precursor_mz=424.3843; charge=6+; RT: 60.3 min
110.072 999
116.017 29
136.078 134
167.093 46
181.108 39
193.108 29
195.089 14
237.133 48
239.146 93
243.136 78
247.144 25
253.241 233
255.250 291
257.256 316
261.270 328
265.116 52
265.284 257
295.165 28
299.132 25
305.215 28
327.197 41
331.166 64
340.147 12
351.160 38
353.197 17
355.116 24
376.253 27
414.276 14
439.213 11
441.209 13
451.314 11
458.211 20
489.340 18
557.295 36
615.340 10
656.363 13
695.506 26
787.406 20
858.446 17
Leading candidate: [TMTpro]-HDVMAHVHTFGHC[Carbamidomethyl]C[Carbamidomethyl]PK[TMTpro] [probable]
Modifications: a TMTpro tag on the N-terminus, carbamidomethylation on C13, carbamidomethylation on C14 and a TMTpro tag on K16
Share of listed intensity explained: 32%
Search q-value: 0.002
Residues whose order the peaks leave open: H1-D2, H6-P15
Explained peaks: 110.07 imm(H) | 557.30 b_2+ | 355.12 internal-GHC[Carbamidomethyl] | 787.41 b_4+ | 858.45 b_5+ | 414.28 a_1+ | 656.36 b_3+ | 451.31 y_1+

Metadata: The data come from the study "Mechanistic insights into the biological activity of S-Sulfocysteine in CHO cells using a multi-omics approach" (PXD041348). Origin (species): Cricetulus griseus. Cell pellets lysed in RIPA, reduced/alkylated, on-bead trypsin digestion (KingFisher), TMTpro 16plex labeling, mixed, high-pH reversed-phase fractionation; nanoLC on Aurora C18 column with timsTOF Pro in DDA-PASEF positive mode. Proteins were digested with trypsin. For these measurements the instrument was timsTOF Pro.